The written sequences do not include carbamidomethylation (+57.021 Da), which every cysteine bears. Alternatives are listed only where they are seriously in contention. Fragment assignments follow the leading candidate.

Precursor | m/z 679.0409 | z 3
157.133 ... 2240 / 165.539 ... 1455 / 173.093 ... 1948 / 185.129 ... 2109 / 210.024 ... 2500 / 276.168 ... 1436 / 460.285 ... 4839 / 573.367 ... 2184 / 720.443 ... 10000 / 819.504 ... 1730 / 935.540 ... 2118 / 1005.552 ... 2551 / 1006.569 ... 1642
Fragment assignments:
a2: 157.133
internal AT: 173.093
b2: 185.129
y2: 276.168
y4: 460.285
y5: 573.367
y6: 720.443
y7: 819.504
Putative peptide: LATGDSTVLTAADVFLLATR
Assignment confidence: 90%
Other candidates: none close
Matched intensity: 72%
Cleavages seen: 6 of 19
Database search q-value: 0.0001

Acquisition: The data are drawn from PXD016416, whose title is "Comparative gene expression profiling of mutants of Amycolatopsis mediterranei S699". Origin (species): Amycolatopsis mediterranei S699. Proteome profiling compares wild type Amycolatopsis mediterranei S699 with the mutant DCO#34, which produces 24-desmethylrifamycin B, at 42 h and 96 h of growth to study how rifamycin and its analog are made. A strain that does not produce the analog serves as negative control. Sample details: material: cells. Digestion enzyme: trypsin. Mass spectrometer used: Q Exactive.